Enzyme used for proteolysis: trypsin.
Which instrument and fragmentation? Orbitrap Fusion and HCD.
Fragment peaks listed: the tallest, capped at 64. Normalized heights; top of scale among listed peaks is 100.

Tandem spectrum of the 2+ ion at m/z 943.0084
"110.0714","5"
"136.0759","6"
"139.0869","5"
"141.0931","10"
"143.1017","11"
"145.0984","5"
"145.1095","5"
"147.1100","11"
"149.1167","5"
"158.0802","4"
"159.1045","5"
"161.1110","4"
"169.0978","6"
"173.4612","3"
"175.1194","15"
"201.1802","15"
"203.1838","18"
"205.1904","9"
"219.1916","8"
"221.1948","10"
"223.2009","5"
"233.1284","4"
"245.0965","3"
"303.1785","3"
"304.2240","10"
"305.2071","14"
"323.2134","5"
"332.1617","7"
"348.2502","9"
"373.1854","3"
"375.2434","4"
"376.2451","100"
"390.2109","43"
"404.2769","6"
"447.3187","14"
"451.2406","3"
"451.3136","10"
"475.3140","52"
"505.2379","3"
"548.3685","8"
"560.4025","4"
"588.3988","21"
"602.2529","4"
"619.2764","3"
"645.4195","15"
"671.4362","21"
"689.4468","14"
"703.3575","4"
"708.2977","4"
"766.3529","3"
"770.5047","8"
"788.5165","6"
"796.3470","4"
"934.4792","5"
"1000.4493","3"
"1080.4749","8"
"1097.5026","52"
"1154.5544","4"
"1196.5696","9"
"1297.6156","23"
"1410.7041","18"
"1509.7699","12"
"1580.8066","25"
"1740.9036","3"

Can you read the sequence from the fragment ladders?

The neutral mass of the precursor (m/z 943.0084, 2+) is 1884.002 Da.

y series, read from the C-terminus, starting from water plus a proton (19.018):
y1 175.1194: +156.1016 = R
y2 303.1785: +128.0591 = Q
y3 390.2109: +87.0324 = S
y4 505.2379: +115.0270 = D
y5 619.2764: +114.0385 = N
y6 766.3529: +147.0765 = F
y8 1000.4493: +234.0964 = possibly A + Y, or F + S, or H + P (order not shown)
y9 1097.5026: +97.0533 = P
y10 1196.5696: +99.0670 = V
y11 1297.6156: +101.0460 = T
y12 1410.7041: +113.0885 = L/I
y13 1509.7699: +99.0658 = V
The last y ion falls 375.24 short of MH+, which corresponds to A with the terminal +304.21

With a proton (1.007) as the starting point, the b ladder from the N-terminus reads:
b1 376.2451: +375.2378 = A with the terminal +304.21
b2 475.3140: +99.0689 = V
b3 588.3988: +113.0848 = L/I
b4 689.4468: +101.0480 = T
b5 788.5165: +99.0697 = V

So far the sequence reads (itraq8)-AVLTVP[234.0964]FNDSQR, with masses in place of the unread parts. Read L as L or I.

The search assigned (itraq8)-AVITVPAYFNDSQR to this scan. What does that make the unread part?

234.0964: AY, 234.100 by calculation
Its calculated mass is 1884.005 Da, and the precursor gives 1884.002.

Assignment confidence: 0.99
Annotated peaks:
| m/z | ion |
|---|---|
| 376.2451 | b1 |
| 1097.5026 | y9 |
| 475.3140 | b2 |
| 390.2109 | y3 |
| 1297.6156 | y11 |
| 588.3988 | b3 |
| 671.4362 | b4-H2O |
| 1410.7041 | y12 |
| 175.1194 | y1 |
| 689.4468 | b4 |
| 447.3187 | a2 |
| 1509.7699 | y13 |
| 348.2502 | a1 |
| 1196.5696 | y10 |
| 770.5047 | b5-H2O |
| 1080.4749 | y9-NH3 |
| 332.1617 | int PAY |
| 136.0759 | imm. Y |
| 169.0978 | int PA |
| 788.5165 | b5 |
| 602.2529 | y5-NH3 |
| 708.2977 | int PAYFND |
| 560.4025 | a3 |
| 766.3529 | y6 |
| 505.2379 | y4 |
| 619.2764 | y5 |
| 303.1785 | y2 |
| 1000.4493 | y8 |
| 373.1854 | y3-NH3 |